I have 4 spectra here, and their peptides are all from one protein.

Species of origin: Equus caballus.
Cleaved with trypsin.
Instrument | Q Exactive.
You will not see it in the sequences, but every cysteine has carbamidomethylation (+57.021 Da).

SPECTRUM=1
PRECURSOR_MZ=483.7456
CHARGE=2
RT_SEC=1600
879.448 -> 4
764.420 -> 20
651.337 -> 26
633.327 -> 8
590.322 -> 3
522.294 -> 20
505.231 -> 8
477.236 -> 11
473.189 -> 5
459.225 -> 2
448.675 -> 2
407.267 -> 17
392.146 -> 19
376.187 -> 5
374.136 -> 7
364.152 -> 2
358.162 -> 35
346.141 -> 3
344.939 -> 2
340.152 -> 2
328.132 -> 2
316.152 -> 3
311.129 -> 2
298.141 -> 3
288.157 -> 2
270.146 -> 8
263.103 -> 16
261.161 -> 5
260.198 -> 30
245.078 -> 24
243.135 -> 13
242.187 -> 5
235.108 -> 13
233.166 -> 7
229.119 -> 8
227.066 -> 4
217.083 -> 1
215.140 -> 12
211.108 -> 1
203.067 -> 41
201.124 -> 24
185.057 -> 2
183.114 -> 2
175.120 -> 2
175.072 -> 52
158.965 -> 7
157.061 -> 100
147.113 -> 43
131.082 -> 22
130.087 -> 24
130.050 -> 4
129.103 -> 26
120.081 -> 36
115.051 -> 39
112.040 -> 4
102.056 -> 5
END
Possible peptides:
1. SDLEDFLK (secure, 99%)
Peak annotations: imm(E) = 102.06 | imm(F) = 120.08 | y1-H2O = 129.10 | y1-NH3 = 130.09 | y1 = 147.11 | a2 = 175.07 | b2-H2O = 185.06 | int. DL-CO = 201.12 | b2 = 203.07 | int. LE-CO = 215.14 | int. ED-CO = 217.08 | int. ED-H2O = 227.07 | int. DL = 229.12 | int. FL-CO = 233.17 | int. DF-CO = 235.11 | y2-H2O = 242.19 | int. LE = 243.14 | int. ED = 245.08 | y2 = 260.20 | int. FL = 261.16 | int. DF = 263.10 | a3 = 288.16 | b3-H2O = 298.14 | b3 = 316.15 | int. DLE-H2O = 340.15 | int. DLE = 358.16 | int. EDF-H2O = 374.14 | int. DFL = 376.19 | int. EDF = 392.15 | y3 = 407.27 | int. DLED = 473.19 | int. LEDF = 505.23 | y4 = 522.29 | y5-H2O = 633.33 | y5 = 651.34 | y6 = 764.42 | y7 = 879.45

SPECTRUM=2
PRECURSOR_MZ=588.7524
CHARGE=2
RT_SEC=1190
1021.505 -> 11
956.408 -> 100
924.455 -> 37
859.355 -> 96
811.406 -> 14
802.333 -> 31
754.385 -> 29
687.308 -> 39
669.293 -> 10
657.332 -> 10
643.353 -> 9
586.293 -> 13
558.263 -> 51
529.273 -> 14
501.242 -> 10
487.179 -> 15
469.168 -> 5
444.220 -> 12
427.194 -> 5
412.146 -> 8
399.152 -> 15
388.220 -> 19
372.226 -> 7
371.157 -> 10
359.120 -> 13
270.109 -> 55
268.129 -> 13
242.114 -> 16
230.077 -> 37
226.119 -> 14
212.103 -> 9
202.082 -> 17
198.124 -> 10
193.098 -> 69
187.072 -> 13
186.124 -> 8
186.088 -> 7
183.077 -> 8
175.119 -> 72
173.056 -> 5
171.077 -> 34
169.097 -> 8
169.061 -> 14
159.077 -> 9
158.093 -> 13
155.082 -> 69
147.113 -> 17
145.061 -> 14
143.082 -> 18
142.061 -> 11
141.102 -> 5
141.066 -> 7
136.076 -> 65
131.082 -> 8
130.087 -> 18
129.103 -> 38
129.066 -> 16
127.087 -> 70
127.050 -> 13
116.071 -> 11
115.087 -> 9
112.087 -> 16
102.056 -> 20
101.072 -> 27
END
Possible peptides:
1. GYPGDEGGPGDR (secure, 99%)
Peak annotations: imm(E) = 102.06 | imm(R-NH3) = 112.09 | imm(Y) = 136.08 | y1-NH3 = 158.09 | y1 = 175.12 | a2 = 193.10 | int. GGP = 212.10 | int. PGD = 270.11 | int. GDEG = 359.12 | int. PGDE = 399.15 | y4-NH3 = 427.19 | y4 = 444.22 | y5 = 501.24 | y6 = 558.26 | y7-H2O = 669.29 | y7 = 687.31 | y8 = 802.33 | y9 = 859.36 | y10 = 956.41

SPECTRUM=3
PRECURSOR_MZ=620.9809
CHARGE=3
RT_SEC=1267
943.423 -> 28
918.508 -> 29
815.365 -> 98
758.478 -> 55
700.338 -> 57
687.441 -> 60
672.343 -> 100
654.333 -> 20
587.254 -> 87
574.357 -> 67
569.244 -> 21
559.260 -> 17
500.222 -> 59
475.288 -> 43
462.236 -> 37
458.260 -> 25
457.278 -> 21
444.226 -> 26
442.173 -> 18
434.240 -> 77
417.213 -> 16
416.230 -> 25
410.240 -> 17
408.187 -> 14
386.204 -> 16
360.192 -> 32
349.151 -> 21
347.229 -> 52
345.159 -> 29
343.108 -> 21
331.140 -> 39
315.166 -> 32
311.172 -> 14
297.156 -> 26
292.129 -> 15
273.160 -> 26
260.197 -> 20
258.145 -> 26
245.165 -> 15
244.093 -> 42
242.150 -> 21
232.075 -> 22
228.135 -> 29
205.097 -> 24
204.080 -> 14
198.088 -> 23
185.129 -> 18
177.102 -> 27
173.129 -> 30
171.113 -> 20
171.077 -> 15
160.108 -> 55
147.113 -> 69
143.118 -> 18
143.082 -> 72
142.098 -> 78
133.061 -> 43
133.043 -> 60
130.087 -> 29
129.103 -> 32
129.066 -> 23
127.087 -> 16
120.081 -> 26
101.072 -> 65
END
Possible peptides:
1. GNRGDSIDQCALVQSIK (secure, 99%)
Peak annotations: imm(Q) = 101.07 | y1-H2O = 129.10 | y1-NH3 = 130.09 | imm(C(cam)) = 133.04 | y1 = 147.11 | int. AL = 185.13 | int. CA-CO = 204.08 | int. VQ = 228.14 | int. CA = 232.08 | int. DQ = 244.09 | y2 = 260.20 | int. VQS-H2O = 297.16 | int. VQS = 315.17 | int. CAL = 345.16 | y3 = 347.23 | b8++ = 408.19 | int. CALV = 444.23 | y4-H2O = 457.28 | y4-NH3 = 458.26 | y4 = 475.29 | b5 = 500.22 | a6 = 559.26 | b6-H2O = 569.24 | y5 = 574.36 | b6 = 587.25 | a7 = 672.34 | y6 = 687.44 | b7 = 700.34 | y7 = 758.48 | b8 = 815.37 | y8 = 918.51 | b9 = 943.42

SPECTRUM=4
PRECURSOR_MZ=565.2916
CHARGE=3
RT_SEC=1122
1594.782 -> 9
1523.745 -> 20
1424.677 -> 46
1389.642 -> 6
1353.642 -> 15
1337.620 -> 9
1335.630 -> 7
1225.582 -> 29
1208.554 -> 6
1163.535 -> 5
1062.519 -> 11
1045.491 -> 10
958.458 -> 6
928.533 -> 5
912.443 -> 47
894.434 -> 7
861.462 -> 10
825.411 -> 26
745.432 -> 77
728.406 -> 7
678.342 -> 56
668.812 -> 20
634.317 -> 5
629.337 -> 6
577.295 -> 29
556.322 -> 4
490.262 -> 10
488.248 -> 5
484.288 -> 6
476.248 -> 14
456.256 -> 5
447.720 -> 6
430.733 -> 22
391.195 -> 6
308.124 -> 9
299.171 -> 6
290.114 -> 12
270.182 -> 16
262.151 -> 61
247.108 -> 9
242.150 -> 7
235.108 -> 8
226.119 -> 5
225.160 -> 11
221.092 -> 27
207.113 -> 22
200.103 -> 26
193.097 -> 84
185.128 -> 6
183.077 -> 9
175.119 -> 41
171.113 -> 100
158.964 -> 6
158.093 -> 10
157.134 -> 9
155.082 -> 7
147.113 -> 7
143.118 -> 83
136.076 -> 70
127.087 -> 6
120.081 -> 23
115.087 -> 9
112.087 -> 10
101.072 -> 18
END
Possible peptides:
1. VAVAQYSDDVRVESR (secure, 99%)
Peak annotations: imm(Q) = 101.07 | imm(R-NH3) = 112.09 | imm(Y) = 136.08 | a2 = 143.12 | y1-NH3 = 158.09 | b2 = 171.11 | y1 = 175.12 | int. AQ = 200.10 | int. AVA = 242.15 | y2 = 262.15 | b3 = 270.18 | int. VAQ = 299.17 | y3 = 391.20 | y7++ = 430.73 | int. VRVE = 484.29 | y8++ = 488.25 | y4 = 490.26 | y5-NH3 = 629.34 | y11-NH3++ = 668.81 | y6-NH3 = 728.41 | y6 = 745.43 | y8-NH3 = 958.46 | y9-NH3 = 1045.49 | y9 = 1062.52 | y10-NH3 = 1208.55 | y10 = 1225.58 | y11-H2O = 1335.63 | y11 = 1353.64 | y12 = 1424.68 | y13 = 1523.75 | y14 = 1594.78

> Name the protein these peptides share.
Collagen alpha-3(VI) chain (COL6A3, A0A5F5PTP6).